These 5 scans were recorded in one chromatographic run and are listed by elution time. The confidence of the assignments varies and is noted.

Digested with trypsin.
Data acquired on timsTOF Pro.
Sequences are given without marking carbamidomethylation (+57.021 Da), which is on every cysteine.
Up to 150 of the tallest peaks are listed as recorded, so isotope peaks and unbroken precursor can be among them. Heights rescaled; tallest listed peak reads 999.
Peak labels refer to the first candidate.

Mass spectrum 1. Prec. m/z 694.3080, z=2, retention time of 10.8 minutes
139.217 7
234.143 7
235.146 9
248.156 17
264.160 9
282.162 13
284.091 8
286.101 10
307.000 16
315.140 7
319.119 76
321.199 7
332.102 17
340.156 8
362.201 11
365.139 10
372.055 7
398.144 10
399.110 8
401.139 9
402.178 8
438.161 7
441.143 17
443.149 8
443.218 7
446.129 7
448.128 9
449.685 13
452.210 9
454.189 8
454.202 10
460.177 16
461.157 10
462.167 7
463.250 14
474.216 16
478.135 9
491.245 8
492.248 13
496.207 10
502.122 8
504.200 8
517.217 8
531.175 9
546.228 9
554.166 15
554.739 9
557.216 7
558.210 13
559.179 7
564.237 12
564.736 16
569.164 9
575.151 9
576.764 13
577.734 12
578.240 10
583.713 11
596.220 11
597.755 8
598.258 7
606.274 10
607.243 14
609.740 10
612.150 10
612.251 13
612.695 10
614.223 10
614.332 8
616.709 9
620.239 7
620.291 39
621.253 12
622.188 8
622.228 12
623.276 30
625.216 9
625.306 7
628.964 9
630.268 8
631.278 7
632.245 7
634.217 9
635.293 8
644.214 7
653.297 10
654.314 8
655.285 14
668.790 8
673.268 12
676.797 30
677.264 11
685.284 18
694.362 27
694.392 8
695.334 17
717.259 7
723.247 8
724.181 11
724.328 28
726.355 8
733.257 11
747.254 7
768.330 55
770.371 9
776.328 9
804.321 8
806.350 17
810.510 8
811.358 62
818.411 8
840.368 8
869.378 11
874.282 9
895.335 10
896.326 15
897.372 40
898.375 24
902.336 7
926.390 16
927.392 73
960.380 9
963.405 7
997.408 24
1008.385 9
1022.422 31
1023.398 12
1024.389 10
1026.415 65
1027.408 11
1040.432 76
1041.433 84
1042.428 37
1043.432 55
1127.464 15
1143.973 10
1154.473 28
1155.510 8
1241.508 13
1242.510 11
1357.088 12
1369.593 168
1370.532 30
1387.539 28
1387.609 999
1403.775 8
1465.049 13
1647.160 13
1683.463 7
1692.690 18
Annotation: y2 +SK at 234.143, y3 +Q at 362.201, y4 +E at 491.245, y5 +E at 620.291, y7 +AD at 806.350, b5 at 653.297, b6 +D at 768.330, b7 +E at 897.372, b8 +E at 1026.415, b9 +Q at 1154.473, b9++ at 577.734, b10 +S at 1241.508, b10++ at 621.253, y4-NH3 at 474.216, b3-NH3 at 402.178, b5-H2O at 635.293, b10-H2O++ at 612.251, a5 at 625.306, a7 at 869.378, precursor at 1387.609, b9++ M+1 at 578.240, b7 M+1 at 898.375, b10 M+1 at 1242.510
Peptide call: FRDYADEEQSK
Assignment confidence: good
PTMs: none; Intensity explained: 42%; Cleavages seen: 7 of 10

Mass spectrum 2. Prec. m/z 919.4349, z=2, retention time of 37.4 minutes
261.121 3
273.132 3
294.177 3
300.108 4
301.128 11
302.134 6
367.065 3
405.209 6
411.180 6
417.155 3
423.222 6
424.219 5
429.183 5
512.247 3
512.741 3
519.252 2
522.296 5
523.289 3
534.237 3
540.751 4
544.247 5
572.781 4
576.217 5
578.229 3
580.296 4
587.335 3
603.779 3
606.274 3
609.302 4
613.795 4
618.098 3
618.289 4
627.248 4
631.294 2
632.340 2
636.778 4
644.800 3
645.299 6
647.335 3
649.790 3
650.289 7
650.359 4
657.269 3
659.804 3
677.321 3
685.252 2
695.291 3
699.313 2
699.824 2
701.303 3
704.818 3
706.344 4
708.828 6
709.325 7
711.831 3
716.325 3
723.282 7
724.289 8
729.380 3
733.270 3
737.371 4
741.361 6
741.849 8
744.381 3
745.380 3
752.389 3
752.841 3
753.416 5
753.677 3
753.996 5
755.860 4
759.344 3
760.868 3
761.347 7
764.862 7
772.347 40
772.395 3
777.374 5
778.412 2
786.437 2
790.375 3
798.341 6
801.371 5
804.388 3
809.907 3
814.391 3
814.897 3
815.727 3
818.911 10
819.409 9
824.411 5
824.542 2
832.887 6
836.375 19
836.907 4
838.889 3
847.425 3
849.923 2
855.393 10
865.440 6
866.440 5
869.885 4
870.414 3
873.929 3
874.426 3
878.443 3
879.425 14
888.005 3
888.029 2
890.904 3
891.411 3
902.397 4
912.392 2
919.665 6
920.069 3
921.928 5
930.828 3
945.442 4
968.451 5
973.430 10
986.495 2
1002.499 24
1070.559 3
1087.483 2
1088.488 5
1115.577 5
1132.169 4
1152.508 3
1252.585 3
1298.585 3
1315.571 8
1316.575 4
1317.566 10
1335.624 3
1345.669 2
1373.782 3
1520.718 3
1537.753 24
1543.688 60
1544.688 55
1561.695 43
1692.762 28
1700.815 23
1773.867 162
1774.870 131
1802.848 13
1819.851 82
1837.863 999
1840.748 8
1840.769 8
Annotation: y2 +FK at 294.177, y3 +E at 423.222, y4 +V at 522.296, y5 +Q at 650.359, y7 +NT at 865.440, y8 +H at 1002.499, y9 +I at 1115.577, y12 +QM(ox)F at 1537.753, y13 +Y at 1700.815, b2 +HY at 301.128, b3 +Q at 429.183, b4 +M(ox) at 576.217, b5 +F at 723.282, b6 +I at 836.375, b7 +H at 973.430, b8 +N at 1087.483, b8++ at 544.247, y3-H2O at 405.209, y5-H2O at 632.340, y7-H2O at 847.425, y7-H2O++ at 424.219, y12-NH3 at 1520.718, y12-NH3++ at 760.868, b3-H2O at 411.180, b10-CH4SO at 1252.585, b10-H2O at 1298.585, b10-H2O++ at 649.790, b10-NH3++ at 650.289, b11-H2O++ at 699.313, b11-NH3++ at 699.824, a2 at 273.132, a7 at 945.442, precursor at 1837.863, y7 M+1 at 866.440
Peptide call: HYQM(ox)FIHNTQVEFK
Assignment confidence: tentative

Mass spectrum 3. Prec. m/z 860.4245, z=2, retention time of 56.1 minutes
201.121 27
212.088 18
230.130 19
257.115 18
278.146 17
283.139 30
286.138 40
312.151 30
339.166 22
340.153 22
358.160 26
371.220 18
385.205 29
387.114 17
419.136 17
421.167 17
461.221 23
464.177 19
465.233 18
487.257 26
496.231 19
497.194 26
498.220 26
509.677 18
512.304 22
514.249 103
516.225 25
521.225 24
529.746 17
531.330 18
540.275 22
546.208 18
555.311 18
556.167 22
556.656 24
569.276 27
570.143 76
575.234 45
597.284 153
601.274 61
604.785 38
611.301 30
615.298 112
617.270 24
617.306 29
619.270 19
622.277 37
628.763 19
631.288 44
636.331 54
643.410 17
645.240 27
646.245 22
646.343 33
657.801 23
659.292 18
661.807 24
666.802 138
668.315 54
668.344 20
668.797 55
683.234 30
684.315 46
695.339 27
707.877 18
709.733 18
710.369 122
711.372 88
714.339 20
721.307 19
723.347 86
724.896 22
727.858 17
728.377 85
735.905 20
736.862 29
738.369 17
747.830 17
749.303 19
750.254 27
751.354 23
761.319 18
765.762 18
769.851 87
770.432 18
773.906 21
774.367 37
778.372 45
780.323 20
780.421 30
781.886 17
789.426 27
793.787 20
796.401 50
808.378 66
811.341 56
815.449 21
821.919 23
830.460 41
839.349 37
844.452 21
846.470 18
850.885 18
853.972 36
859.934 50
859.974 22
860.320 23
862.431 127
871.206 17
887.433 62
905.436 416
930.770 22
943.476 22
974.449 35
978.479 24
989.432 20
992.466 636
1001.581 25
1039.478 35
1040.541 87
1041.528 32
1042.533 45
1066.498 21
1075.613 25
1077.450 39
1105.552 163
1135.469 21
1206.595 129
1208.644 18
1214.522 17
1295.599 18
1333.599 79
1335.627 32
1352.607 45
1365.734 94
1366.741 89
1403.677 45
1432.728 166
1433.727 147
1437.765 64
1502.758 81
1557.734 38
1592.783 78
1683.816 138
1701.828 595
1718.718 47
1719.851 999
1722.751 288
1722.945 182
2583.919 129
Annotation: y6 at 636.331, y7 +D at 751.354, y8 +G at 808.378, y9 +P at 905.436, y10 +S at 992.466, y11 +I at 1105.552, y12 +T at 1206.595, y13 +E at 1335.627, y13++ at 668.315, b3 +GVE at 286.138, b4 +V at 385.205, b5 +E at 514.249, b6 +T at 615.298, b7 +I at 728.377, y9-H2O at 887.433, y10-H2O at 974.449, b5-H2O at 496.231, b6-H2O at 597.284, b7-H2O at 710.369, b11-H2O at 1066.498, int(EVE) at 358.160, b7-H2O M+1 at 711.372
Peptide call: GVEVETISPGDGSTFPK
Assignment confidence: firm
PTMs: none; Intensity explained: 27%; Cleavages seen: 9 of 16

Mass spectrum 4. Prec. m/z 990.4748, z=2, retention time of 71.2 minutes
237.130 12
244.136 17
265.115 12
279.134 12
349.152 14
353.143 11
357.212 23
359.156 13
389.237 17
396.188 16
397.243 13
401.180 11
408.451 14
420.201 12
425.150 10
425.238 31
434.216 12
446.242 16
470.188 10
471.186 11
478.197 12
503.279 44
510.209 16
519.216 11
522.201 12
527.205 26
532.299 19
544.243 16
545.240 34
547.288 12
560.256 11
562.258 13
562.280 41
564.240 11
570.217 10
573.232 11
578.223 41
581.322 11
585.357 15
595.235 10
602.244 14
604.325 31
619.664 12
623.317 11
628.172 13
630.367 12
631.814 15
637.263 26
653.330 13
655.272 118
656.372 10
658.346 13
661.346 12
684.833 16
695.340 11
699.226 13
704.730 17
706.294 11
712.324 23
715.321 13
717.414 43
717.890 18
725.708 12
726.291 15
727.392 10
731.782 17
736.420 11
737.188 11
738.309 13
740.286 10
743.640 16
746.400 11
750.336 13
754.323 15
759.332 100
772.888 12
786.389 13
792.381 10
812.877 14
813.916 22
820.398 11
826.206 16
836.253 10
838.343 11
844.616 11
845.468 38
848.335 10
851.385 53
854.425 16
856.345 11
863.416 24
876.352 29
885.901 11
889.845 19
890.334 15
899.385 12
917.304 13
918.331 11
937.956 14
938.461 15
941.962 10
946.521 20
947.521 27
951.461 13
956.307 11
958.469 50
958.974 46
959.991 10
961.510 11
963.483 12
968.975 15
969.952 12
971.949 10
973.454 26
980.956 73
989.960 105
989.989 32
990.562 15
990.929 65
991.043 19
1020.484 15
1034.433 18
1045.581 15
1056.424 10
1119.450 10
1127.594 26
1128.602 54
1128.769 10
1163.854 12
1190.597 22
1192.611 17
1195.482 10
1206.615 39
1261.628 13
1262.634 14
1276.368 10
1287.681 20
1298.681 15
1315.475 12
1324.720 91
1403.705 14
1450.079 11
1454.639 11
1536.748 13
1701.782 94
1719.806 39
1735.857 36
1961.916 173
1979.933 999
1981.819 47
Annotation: y3 +ELK at 389.237, y4 +N at 503.279, y5 +T at 604.325, y6 +L at 717.414, y7 +Q at 845.468, y8 +T at 946.521, y9 +V at 1045.581, y11 +NQ at 1287.681, y15 at 1719.806, b5 at 578.223, b8-NH3 at 918.331, precursor-CH4SO++ at 958.469, precursor at 1979.933, precursor-CH4SO++ M+1 at 958.974
Peptide call: M(ox)IGEMDNQVTQLTNELK
Assignment confidence: fair
Alternatives: MIGEM(ox)DNQVTQLTNELK - speculative
Too few site-determining ions to place the modification firmly.

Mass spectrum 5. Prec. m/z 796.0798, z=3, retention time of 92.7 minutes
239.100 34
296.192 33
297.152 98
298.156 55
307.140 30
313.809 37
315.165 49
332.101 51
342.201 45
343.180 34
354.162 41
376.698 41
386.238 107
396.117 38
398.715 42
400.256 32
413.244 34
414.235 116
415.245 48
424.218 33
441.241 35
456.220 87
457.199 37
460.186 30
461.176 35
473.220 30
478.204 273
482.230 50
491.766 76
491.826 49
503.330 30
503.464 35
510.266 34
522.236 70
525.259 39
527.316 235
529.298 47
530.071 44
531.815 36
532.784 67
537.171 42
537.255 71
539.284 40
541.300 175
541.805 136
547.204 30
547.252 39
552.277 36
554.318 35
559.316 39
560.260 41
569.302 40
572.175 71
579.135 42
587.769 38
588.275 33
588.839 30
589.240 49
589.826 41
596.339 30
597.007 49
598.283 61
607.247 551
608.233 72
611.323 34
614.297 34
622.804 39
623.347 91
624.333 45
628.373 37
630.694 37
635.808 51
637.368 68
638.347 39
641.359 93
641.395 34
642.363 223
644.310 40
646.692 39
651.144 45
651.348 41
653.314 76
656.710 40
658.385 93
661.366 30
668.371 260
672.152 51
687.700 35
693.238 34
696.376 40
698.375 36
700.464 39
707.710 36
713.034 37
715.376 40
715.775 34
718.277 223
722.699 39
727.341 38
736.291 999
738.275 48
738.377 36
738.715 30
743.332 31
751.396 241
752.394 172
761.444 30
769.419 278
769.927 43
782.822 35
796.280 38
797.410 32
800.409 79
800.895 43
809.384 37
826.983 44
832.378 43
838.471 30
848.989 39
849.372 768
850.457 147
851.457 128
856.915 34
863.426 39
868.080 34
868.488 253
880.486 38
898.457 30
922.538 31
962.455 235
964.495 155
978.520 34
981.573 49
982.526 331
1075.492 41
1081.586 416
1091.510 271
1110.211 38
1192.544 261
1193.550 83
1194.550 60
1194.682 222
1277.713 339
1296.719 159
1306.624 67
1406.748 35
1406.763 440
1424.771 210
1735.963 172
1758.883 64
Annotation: y2 +CK at 307.140, y4 +GN at 478.204, y5 +E at 607.247, y6 +E at 736.291, y7 +L at 849.372, y8 +L at 962.455, y9 +E at 1091.510, y10 +T at 1192.544, y11++ +L at 653.314, b3 +VSQ at 315.165, b4 +V at 414.235, b5 +I at 527.316, b6 +N at 641.359, b7 +Q at 769.419, b8 +V at 868.488, b9 +N at 982.526, b10 +V at 1081.586, b11 +L at 1194.682, b13 +TE at 1424.771, y4-NH3 at 461.176, y5-H2O at 589.240, y6-H2O at 718.277, y8-NH3++ at 473.220, y9-H2O++ at 537.255, y10-H2O++ at 587.769, y11-H2O++ at 644.310, y14-H2O++ at 800.409, y14-NH3++ at 800.895, b3-H2O at 297.152, b6-H2O at 623.347, b6-NH3 at 624.333, b7-H2O at 751.396, b12-H2O at 1277.713, b13-H2O at 1406.763, a4 at 386.238, int(GNC) at 332.101, int(QVNV) at 441.241, int(NQVN) at 456.220, y10-H2O++ M+1 at 588.275, b7-H2O M+1 at 752.394, y10 M+1 at 1193.550, y10 M+2 at 1194.550
Peptide call: VSQVINQVNVLTELLEEGNCK
Assignment confidence: firm
PTMs: only the fixed ones; Intensity explained: 59%; Cleavages seen: 16 of 20